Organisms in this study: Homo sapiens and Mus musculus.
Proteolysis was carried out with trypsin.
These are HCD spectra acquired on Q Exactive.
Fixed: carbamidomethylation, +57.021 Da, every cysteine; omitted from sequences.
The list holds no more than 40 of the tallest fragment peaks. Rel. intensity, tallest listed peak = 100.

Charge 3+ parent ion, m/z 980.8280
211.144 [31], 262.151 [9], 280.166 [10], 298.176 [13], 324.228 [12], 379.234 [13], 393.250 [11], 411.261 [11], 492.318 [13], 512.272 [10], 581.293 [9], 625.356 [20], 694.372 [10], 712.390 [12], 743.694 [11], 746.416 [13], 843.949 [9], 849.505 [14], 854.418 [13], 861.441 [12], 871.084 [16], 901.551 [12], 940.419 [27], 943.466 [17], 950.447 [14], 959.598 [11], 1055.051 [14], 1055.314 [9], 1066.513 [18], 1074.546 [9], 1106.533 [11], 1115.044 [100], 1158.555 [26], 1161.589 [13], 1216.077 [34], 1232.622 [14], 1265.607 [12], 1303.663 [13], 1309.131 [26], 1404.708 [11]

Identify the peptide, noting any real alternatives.
LPISVDSPPAAADSNTTAASNVDKVQESR
Match confidence: very high, 99%

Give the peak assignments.
211.144 b(2), 262.151 y(2), 280.166 internal-PIS-H2O, 298.176 internal-PIS, 324.228 b(3), 393.250 b(4)-H2O, 411.261 b(4), 492.318 b(5)-H2O, 512.272 internal-PISVD, 581.293 y(10) 2+, 625.356 b(6), 694.372 b(7)-H2O, 712.390 b(7), 746.416 y(6), 861.441 y(7), 1066.513 y(21) 2+, 1074.546 y(9), 1106.533 y(22)-NH3 2+, 1115.044 y(22) 2+, 1158.555 y(23) 2+, 1161.589 y(10), 1216.077 y(24) 2+, 1232.622 y(11), 1265.607 y(25) 2+, 1303.663 y(12), 1309.131 y(26) 2+, 1404.708 y(13)

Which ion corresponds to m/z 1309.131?
The peak at m/z 1309.131 comes from y(26) 2+, that is, the last 26 residues (SVDSPPAAADSNTTAASNVDKVQESR), charge 2+.

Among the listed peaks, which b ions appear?
b2, b3, b4, b6 and b7.

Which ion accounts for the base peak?
The identity of the m/z 1115.044 peak is y(22) 2+: the last 22 residues (PPAAADSNTTAASNVDKVQESR), charge 2+.